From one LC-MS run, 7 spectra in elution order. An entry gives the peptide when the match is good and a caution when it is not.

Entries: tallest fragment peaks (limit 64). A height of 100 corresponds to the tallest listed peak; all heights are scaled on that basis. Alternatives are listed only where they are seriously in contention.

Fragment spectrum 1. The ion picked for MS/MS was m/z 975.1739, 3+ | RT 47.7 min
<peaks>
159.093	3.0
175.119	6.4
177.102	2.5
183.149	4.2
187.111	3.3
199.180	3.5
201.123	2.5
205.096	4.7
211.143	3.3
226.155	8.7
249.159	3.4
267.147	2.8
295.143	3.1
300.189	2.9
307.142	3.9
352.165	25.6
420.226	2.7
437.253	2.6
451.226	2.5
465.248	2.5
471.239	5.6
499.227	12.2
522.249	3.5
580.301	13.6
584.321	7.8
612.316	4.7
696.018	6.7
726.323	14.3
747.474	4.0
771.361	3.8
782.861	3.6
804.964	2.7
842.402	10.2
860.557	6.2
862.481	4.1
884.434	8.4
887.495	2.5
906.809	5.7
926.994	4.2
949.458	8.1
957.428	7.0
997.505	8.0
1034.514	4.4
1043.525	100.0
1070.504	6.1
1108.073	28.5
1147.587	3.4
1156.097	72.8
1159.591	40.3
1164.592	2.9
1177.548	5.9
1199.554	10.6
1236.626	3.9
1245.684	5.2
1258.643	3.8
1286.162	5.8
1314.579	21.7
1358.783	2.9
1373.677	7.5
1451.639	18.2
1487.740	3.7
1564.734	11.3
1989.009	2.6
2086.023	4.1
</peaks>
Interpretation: GFFFLPKPPTLILHDEIDYVEFER with an M+1 precursor [99%]
Share of listed intensity explained: 69%
Bonds covered: 16 of 23
From protein: FACT complex subunit SSRP1 (SSRP1, Q05153)
Observed mass: 2922.500 Da (M+1 peak)
Order taken from the database: G1-F2, P6-K7, P9-L11, Y19-E21, F22-E23
Ion assignments: {"y(1)": 175.119, "a(2)": 177.102, "int LP-CO": 183.149, "b(2)": 205.096, "int LP": 211.143, "int PK": 226.155, "int FF-CO": 267.147, "int FF": 295.143, "b(3)": 352.165, "y(3)": 451.226, "a(4)": 471.239, "b(4)": 499.227, "a(5)": 584.321, "b(5)": 612.316, "y(11)++": 726.323, "y(12)++": 782.861, "b(14)++": 804.964, "y(6)": 842.402, "b(15)++": 862.481, "y(22)+++": 906.809, "b(16)++": 926.994, "y(7)": 957.428, "y(17)-H2O++": 1034.514, "y(17)++": 1043.525, "y(8)": 1070.504, "y(19)-NH3++": 1147.587, "y(19)++": 1156.097, "y(9)": 1199.554, "b(21)++": 1236.626, "b(11)": 1245.684, "y(21)++": 1286.162, "y(10)": 1314.579, "b(12)": 1358.783, "y(11)": 1451.639, "y(12)": 1564.734, "y(16)": 1989.009, "y(17)": 2086.023}

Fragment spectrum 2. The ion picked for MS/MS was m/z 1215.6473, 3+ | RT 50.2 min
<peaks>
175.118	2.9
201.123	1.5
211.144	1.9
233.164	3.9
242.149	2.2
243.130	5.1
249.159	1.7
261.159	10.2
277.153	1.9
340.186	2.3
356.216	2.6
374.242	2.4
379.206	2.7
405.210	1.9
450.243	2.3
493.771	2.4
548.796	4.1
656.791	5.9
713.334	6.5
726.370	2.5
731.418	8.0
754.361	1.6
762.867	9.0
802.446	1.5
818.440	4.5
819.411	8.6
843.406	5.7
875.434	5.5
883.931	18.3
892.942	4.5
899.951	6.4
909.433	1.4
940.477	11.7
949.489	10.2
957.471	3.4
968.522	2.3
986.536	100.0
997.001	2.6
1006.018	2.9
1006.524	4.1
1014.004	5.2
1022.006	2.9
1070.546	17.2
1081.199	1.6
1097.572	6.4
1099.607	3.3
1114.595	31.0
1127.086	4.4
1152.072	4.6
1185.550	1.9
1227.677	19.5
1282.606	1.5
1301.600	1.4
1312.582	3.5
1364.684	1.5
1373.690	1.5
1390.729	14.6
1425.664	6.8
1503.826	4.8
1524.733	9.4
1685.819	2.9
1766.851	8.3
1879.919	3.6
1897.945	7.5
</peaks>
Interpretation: FLIPLETERPMENDLVLELYLQPASPLAAGFR with an M+2 precursor [99%]
Share of listed intensity explained: 71%
Bonds covered: 17 of 31
Observed mass: 3643.920 Da (M+2 peak)
Order taken from the database: F1-L2, P4-R9, P10-D14, P23-A24, P26-A28, G30-F31
Ion assignments: {"y(1)": 175.118, "int IP": 211.144, "a(2)": 233.164, "int LQ": 242.149, "int LY-CO": 249.159, "b(2)": 261.159, "int LY": 277.153, "int PLE": 340.186, "int LEL": 356.216, "b(3)": 374.242, "y(3)": 379.206, "int YLQ": 405.210, "y(4)": 450.243, "y(10)++": 493.771, "y(11)-H2O++": 548.796, "int PLETER": 726.370, "y(7)": 731.418, "y(8)": 818.440, "b(14)++": 843.406, "b(15)++": 899.951, "b(16)-H2O++": 940.477, "b(16)++": 949.489, "y(10)-H2O": 968.522, "y(10)": 986.536, "b(17)++": 1006.018, "b(17)++ iso1": 1006.524, "b(18)++": 1070.546, "y(11)-NH3": 1097.572, "b(9)": 1099.607, "y(11)": 1114.595, "b(19)++": 1127.086, "y(12)": 1227.677, "y(13)": 1390.729, "y(14)": 1503.826, "b(14)": 1685.819, "b(16)": 1897.945}

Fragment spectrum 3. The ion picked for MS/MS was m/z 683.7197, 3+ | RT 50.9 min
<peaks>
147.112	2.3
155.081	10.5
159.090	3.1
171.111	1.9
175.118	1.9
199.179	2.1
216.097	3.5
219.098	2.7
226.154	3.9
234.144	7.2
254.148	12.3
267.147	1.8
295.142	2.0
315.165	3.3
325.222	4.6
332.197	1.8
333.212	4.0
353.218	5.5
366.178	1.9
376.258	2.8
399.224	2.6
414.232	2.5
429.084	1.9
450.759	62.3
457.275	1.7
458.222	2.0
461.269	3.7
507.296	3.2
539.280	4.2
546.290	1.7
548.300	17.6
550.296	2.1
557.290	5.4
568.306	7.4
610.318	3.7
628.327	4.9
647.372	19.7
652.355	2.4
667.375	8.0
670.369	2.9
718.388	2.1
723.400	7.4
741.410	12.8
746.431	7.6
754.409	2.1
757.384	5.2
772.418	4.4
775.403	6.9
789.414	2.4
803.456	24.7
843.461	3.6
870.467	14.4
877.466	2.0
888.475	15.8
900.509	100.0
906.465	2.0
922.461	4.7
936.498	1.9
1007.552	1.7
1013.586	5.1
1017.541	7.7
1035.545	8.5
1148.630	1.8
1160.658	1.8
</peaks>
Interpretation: IGTADVLAFFLPGVVSQVSK with an M+1 precursor [99%]
Share of listed intensity explained: 83%
Bonds covered: 16 of 19
Observed mass: 2048.137 Da (M+1 peak)
Order taken from the database: I1-G2, T3-D5
Ion assignments: {"y(1)": 147.112, "int PG": 155.081, "b(2)": 171.111, "int SQ": 216.097, "y(2)": 234.144, "b(3)-H2O": 254.148, "int FF-CO": 267.147, "int FF": 295.142, "int VSQ": 315.165, "int LAF": 332.197, "y(3)": 333.212, "int PGVV": 353.218, "int AFF": 366.178, "int ADVL": 399.224, "int VVSQ": 414.232, "y(9)++": 450.759, "b(5)": 458.222, "y(4)": 461.269, "y(10)++": 507.296, "b(6)-H2O": 539.280, "y(5)": 548.300, "b(6)": 557.290, "int PGVVSQ": 568.306, "y(6)": 647.372, "b(7)": 670.369, "b(8)-H2O": 723.400, "b(8)": 741.410, "y(7)": 746.431, "y(8)": 803.456, "b(9)-H2O": 870.467, "b(9)": 888.475, "y(9)": 900.509, "a(10)": 1007.552, "y(10)": 1013.586, "b(10)-H2O": 1017.541, "b(10)": 1035.545, "b(11)": 1148.630, "y(11)": 1160.658}

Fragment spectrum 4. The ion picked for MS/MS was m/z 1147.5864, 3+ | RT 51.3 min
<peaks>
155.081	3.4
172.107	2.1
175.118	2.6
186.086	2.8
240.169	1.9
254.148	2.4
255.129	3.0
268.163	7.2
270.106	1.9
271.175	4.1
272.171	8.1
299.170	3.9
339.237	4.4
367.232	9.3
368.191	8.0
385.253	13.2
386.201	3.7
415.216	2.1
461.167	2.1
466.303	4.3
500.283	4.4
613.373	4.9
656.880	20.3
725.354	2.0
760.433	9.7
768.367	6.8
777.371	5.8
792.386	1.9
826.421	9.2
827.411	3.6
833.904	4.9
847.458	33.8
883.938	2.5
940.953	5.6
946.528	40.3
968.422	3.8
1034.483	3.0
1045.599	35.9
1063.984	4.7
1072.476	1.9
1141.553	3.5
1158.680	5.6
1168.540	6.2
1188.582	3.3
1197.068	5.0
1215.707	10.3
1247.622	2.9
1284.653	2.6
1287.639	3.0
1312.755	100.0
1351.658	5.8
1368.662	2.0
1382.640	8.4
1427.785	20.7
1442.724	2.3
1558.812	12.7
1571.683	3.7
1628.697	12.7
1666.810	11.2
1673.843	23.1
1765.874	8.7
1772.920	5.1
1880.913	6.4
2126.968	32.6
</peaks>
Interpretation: GGAISIGGPHPPFYDSLVDMDPGLVVSFLDLPR with an M+2 precursor [99%]
Share of listed intensity explained: 85%
Bonds covered: 21 of 32
Observed mass: 3439.737 Da (M+2 peak)
Order taken from the database: G1-A3, I6-Y14, D15-S16
Ion assignments: {"int GP": 155.081, "y(1)": 175.118, "b(3)": 186.086, "int PGL": 268.163, "int DPG": 270.106, "a(4)": 271.175, "y(2)": 272.171, "b(4)": 299.170, "int PGLV": 367.232, "b(5)-H2O": 368.191, "y(3)": 385.253, "b(5)": 386.201, "b(10)-H2O++": 415.216, "int VDMD": 461.167, "int PGLVV": 466.303, "y(4)": 500.283, "y(5)": 613.373, "y(12)++": 656.880, "y(6)": 760.433, "b(16)-H2O++": 768.367, "b(16)++": 777.371, "b(17)++": 833.904, "y(7)": 847.458, "b(19)++": 940.953, "y(8)": 946.528, "y(9)": 1045.599, "b(21)++": 1063.984, "y(10)": 1158.680, "b(24)-H2O++": 1188.582, "y(11)": 1215.707, "b(26)-H2O++": 1287.639, "y(12)": 1312.755, "b(14)": 1351.658, "y(13)": 1427.785, "y(14)": 1558.812, "b(17)": 1666.810, "y(15)": 1673.843, "b(18)": 1765.874, "y(16)": 1772.920, "b(19)": 1880.913, "b(21)": 2126.968}

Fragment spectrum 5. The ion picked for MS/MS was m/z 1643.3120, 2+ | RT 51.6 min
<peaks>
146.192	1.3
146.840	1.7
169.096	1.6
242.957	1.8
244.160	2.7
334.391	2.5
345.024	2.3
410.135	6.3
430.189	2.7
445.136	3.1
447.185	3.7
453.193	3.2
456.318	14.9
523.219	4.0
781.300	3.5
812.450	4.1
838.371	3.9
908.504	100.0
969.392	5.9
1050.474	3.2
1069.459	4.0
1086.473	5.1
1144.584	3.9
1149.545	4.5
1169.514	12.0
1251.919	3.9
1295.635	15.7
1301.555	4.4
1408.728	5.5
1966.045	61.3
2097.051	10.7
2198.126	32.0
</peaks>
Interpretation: MDYLSEFTVTMPILSFIGTNDPPEEPIVK with an M+2 precursor [90%]
Share of listed intensity explained: 79%
Bonds covered: 8 of 28
Observed mass: 3284.609 Da (M+2 peak)
Order taken from the database: M1-Y3, S5-V9, T10-M11, P12-F16, G18-D21, P22-E25, P26-K29
Ion assignments: {"b(3)": 410.135, "int PPEE": 453.193, "y(4)": 456.318, "b(4)": 523.219, "y(8)": 908.504, "b(8)-H2O": 969.392, "b(9)": 1086.473, "b(10)-H2O": 1169.514, "y(12)": 1295.635, "y(13)": 1408.728, "y(18)": 1966.045, "y(20)": 2198.126}

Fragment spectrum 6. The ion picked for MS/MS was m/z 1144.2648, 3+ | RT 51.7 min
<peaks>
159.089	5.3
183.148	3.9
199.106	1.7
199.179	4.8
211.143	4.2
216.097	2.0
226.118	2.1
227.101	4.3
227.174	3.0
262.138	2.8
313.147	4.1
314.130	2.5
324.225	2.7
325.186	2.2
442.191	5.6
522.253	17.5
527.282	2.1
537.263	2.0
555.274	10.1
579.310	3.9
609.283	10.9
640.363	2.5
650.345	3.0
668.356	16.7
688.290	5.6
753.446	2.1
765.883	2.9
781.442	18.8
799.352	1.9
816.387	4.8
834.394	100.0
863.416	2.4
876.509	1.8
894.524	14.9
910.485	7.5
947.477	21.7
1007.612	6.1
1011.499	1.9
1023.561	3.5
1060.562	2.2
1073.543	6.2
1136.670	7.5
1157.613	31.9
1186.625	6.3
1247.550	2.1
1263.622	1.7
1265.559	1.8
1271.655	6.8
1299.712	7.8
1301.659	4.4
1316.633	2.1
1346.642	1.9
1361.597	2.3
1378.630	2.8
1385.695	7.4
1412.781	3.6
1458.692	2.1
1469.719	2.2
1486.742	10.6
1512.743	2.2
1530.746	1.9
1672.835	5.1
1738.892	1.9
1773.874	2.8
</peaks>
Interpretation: ILPESQLILEYIDQTWTNNPILPQSPYDK with an M+2 precursor [98%]
Share of listed intensity explained: 83%
Bonds covered: 19 of 28
Observed mass: 3429.773 Da (M+2 peak)
Order taken from the database: E4-Q6, E10-Y11, I12-Q14, P23-Q24, P26-Y27, D28-K29
Ion assignments: {"immonium W": 159.089, "int LP-CO": 183.148, "int PE-CO": 199.106, "a(2)": 199.179, "int LP": 211.143, "int SQ": 216.097, "int PQ": 226.118, "int PE": 227.101, "b(2)": 227.174, "y(2)": 262.138, "int PQS": 313.147, "int PES": 314.130, "b(3)": 324.225, "int NPI": 325.186, "int PESQ": 442.191, "y(4)": 522.253, "int PESQL": 555.274, "y(10)++": 579.310, "y(5)": 609.283, "a(6)": 640.363, "b(6)-H2O": 650.345, "b(6)": 668.356, "int PQSPYD": 688.290, "a(7)": 753.446, "b(7)": 781.442, "y(7)-H2O": 816.387, "y(7)": 834.394, "b(8)-H2O": 876.509, "b(8)": 894.524, "y(8)": 947.477, "b(9)": 1007.612, "y(9)": 1060.562, "y(10)": 1157.613, "y(11)": 1271.655, "b(11)": 1299.712, "y(12)": 1385.695, "y(13)-NH3": 1469.719, "y(13)": 1486.742, "y(14)": 1672.835, "y(15)": 1773.874}

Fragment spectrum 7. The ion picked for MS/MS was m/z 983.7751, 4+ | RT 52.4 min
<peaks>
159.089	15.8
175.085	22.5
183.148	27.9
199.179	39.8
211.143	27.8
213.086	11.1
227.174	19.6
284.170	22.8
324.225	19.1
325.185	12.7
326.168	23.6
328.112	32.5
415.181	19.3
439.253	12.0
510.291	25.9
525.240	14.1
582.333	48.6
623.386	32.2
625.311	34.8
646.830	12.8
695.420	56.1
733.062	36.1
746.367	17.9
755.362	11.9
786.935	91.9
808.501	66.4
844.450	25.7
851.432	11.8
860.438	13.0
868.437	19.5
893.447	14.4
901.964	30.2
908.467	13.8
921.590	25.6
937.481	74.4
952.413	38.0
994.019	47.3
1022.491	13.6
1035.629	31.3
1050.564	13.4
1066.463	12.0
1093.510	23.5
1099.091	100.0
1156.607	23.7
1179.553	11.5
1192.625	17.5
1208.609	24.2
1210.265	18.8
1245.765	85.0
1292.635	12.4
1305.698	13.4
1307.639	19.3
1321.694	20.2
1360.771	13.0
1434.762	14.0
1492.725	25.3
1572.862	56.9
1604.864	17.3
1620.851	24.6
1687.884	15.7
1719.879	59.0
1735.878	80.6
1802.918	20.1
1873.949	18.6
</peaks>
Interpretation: LIW(+15.99)TIAEHIDLEGLDPLLADDPDDPLNIIIANIHK [40%]; else LIWTIAEH(+15.99)IDLEGLDPLLADDPDDPLNIIIANIHK [10%]; else none of these [50%]
The peaks do not settle the modification site.
Observed mass: 3931.071 Da
Ion assignments for the leading candidate: {"immonium W": 159.089, "int PL-CO": 183.148, "a(2)": 199.179, "int PL": 211.143, "int DP": 213.086, "b(2)": 227.174, "y(2)": 284.170, "int PLL": 324.225, "int PLN": 325.185, "int LDP": 326.168, "int DDP": 328.112, "int DLEG": 415.181, "int LDPL": 439.253, "int PLLAD": 510.291, "y(5)": 582.333, "y(11)++": 623.386, "int PLLADD": 625.311, "y(6)": 695.420, "y(20)+++": 733.062, "y(14)++": 786.935, "y(7)": 808.501, "y(15)++": 844.450, "b(15)++": 868.437, "y(16)-NH3++": 893.447, "y(16)++": 901.964, "y(8)": 921.590, "y(17)++": 937.481, "y(18)++": 994.019, "y(9)": 1035.629, "y(19)++": 1050.564, "y(20)++": 1099.091, "y(21)++": 1156.607, "b(10)": 1208.609, "y(11)": 1245.765, "b(11)": 1321.694, "y(12)": 1360.771, "y(14)": 1572.862, "b(14)": 1620.851, "y(15)": 1687.884, "b(15)": 1735.878, "y(16)": 1802.918, "y(17)": 1873.949}

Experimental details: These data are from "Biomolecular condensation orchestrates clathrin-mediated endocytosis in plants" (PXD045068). organism=Arabidopsis thaliana. Sample conditions: strain: PSB-D; material: cell suspension culture. Proteins were proteolysed with trypsin. Acquisition was done on Q Exactive.